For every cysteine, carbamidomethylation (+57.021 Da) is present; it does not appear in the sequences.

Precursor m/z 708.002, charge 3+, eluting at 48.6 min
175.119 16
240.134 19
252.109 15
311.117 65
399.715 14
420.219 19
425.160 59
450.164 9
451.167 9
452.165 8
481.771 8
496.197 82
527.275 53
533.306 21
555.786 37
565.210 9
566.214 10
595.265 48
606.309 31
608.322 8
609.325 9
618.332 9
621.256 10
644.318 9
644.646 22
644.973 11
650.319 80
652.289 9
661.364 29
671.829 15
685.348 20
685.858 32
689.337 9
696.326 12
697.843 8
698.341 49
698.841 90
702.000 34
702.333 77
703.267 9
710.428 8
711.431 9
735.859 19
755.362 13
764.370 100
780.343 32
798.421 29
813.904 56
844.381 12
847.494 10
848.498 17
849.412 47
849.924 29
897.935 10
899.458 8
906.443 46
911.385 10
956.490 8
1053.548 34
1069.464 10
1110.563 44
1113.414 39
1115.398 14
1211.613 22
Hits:
  (+42.01)-MHNAVGGAMTGPGTHQLSSAR, 99%
Formula: C86H140N30O29S2
Monoisotopic mass: 2120.9844 Da
Share of listed intensity explained: 75%
Bonds covered: 16 of 20
Species: Homo sapiens
Neutral mass: 2120.984 Da
Order taken from the database: G7-A8, G13-T14, S18-A20
Marked peaks: 764.370: y16++, 698.841: y14-NH3++, 496.197: b4, 650.319: y20+++, 702.333: precursor-H2O+++ M+1, 311.117: b2, 425.160: b3, 813.904: y17++, 527.275: y10++, 698.341: y14-H2O++, 595.265: b5, 906.443: y19++, 1110.563: y11, 555.786: y11++, 702.000: precursor-H2O+++, 1053.548: y10, 780.343: b8, 606.309: y12++, 661.364: y6, 798.421: y7, 1211.613: y12, 533.306: y5, 735.859: y15++, 420.219: y4, 175.119: y1, 252.109: HN internal, 671.829: y13++, 399.715: y7++, 755.362: y16-H2O++, 1069.464: b11, 897.935: y19-NH3++, 911.385: b9, 652.289: b6, 956.490: y9

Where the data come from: The biological material was derived from Homo sapiens. Conditions of this sample: strain: U2OS; extract: His10-SUMO-2 conjugate purification (denaturing). The fragmentation method was HCD.